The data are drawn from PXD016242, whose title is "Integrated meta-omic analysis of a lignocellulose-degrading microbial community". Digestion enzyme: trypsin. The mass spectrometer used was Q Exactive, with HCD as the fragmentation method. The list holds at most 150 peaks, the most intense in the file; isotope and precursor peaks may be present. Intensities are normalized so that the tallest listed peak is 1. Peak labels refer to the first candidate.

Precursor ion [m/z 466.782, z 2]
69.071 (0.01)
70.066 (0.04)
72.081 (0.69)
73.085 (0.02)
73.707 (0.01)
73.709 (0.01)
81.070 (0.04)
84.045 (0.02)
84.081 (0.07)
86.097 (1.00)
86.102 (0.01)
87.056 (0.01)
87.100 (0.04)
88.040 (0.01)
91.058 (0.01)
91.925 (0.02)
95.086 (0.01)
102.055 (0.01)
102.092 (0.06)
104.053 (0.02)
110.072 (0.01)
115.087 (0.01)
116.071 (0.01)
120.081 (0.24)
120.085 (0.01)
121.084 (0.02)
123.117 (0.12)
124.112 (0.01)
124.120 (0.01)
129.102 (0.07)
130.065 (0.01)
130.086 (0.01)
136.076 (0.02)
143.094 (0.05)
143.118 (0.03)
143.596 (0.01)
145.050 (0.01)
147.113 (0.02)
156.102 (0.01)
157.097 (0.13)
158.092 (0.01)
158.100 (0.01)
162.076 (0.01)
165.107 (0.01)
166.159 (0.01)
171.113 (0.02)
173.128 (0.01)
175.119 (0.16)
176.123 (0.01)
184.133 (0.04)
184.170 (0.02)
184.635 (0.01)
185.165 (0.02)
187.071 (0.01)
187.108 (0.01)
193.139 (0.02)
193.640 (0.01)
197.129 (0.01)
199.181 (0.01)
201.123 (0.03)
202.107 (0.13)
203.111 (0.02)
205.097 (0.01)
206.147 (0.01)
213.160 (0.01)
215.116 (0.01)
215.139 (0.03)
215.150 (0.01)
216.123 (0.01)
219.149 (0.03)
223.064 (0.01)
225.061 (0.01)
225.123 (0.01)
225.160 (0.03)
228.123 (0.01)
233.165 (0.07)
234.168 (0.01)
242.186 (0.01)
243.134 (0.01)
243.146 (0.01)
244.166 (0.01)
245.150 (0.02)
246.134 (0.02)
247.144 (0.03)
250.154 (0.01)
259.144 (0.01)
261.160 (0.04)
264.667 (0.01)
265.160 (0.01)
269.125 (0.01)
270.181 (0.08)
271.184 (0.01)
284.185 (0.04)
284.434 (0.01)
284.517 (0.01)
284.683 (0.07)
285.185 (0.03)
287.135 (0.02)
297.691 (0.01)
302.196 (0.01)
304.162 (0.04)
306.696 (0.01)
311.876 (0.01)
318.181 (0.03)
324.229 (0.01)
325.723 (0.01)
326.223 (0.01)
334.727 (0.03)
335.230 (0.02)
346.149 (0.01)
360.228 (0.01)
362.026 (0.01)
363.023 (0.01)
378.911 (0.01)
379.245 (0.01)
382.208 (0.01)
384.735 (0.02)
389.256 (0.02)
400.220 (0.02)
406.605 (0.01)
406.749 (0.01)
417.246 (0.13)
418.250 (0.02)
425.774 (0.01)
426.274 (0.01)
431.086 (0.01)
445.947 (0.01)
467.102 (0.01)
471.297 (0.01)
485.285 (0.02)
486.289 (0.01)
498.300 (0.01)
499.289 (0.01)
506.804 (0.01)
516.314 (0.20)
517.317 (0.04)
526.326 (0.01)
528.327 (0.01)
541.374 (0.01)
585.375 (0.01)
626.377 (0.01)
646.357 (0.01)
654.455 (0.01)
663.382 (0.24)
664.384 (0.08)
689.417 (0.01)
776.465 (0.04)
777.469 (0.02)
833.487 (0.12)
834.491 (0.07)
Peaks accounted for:
mz,ion
175.119,y1 +R
304.162,y2 +E
663.382,y5 +FVL
776.465,y6 +L
833.487,y7 +G
157.097,b2 +VG
270.181,b3 +L
417.246,b4 +F
516.314,b5 +V
158.092,y1-NH3
287.135,y2-NH3
400.220,y3-NH3
498.300,y4-H2O
499.289,y4-NH3
646.357,y5-NH3
129.102,a2
242.186,a3
389.256,a4
143.118,internal-GL-CO
171.113,internal-GL
185.165,internal-VL-CO
213.160,internal-VL
215.139,internal-LE-CO
219.149,internal-FV-CO
225.123,internal-LE-H2O
233.165,internal-LF-CO
243.134,internal-LE
247.144,internal-FV
261.160,internal-LF
318.181,internal-GLF
360.228,internal-LFV
72.081,V immonium
84.045,E-H2O immonium
86.097,L/I immonium
102.055,E immonium
120.081,F immonium
73.085,V immonium isotope
87.100,L/I immonium isotope
121.084,F immonium isotope
158.100,b2 isotope
176.123,y1 isotope
234.168,internal-LF-CO isotope
271.184,b3 isotope
418.250,b4 isotope
517.317,b5 isotope
664.384,y5 isotope
777.469,y6 isotope
834.491,y7 isotope
Peptide matches:
  VGLFVLER, 99%
Chemical formula: C44H73N11O11 | Intensity explained: 72% | Bond coverage: 7 of 7 | Source protein: Colicin V production protein (Cthe_2712, A3DIY2) | Position in protein: 152-159 | Protein's organism: Acetivibrio thermocellus | Observed mass: 931.549 Da | Stretches of unproven order: none